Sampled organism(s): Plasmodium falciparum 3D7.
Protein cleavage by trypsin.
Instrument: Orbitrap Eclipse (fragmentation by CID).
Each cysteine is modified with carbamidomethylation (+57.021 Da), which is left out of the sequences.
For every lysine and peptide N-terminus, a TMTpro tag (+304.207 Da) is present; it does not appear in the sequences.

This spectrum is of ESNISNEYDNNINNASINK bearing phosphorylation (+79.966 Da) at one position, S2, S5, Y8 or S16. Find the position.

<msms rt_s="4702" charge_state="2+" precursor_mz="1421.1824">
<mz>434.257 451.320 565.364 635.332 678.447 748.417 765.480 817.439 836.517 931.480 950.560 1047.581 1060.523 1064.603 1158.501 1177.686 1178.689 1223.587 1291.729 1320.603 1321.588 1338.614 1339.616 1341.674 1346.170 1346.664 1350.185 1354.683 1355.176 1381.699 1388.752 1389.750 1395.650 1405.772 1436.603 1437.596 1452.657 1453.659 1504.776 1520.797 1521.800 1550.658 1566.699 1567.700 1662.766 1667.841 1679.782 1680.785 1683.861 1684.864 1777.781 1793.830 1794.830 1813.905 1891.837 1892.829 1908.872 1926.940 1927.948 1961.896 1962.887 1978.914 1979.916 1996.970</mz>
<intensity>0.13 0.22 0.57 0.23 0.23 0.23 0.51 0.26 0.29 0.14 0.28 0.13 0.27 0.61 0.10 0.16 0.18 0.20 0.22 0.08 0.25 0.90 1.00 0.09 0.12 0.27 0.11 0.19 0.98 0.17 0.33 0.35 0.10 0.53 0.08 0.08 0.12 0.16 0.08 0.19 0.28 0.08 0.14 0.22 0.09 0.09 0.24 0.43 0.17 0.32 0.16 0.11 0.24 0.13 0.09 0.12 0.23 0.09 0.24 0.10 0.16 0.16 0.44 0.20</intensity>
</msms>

The modification is located at S5, i.e. ESNIS(ph)NEYDNNINNASINK. S5, not S2, is consistent with b3 at 635.332 and b4 at 748.417. S5 fits b7 at 1158.501, y12 at 1683.861 and y14 at 1926.940; the alternative, Y8, fails to. A modification at S5 accounts for y4 at 765.480, y7 at 1064.603 and y10 at 1405.772, whereas one at S16 does not.

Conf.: secure, 99%
Identified fragments: 434.257: b1, 451.320: y1, 565.364: y2, 635.332: b3, 678.447: y3, 748.417: b4, 765.480: y4, 817.439: b5-H3PO4, 836.517: y5, 931.480: b6-H3PO4, 950.560: y6, 1047.581: y7-NH3, 1060.523: b7-H3PO4, 1064.603: y7, 1158.501: b7, 1177.686: y8, 1178.689: y8 M+1, 1223.587: b8-H3PO4, 1291.729: y9, 1338.614: b9-H3PO4, 1339.616: b9-H3PO4 M+1, 1388.752: y10-NH3, 1389.750: y10-NH3 M+1, 1405.772: y10, 1436.603: b9, 1437.596: b9 M+1, 1452.657: b10-H3PO4, 1453.659: b10-H3PO4 M+1, 1520.797: y11, 1521.800: y11 M+1, 1566.699: b11-H3PO4, 1567.700: b11-H3PO4 M+1, 1679.782: b12-H3PO4, 1680.785: b12-H3PO4 M+1, 1683.861: y12, 1684.864: y12 M+1, 1793.830: b13-H3PO4, 1794.830: b13-H3PO4 M+1, 1926.940: y14, 1978.914: b15-H3PO4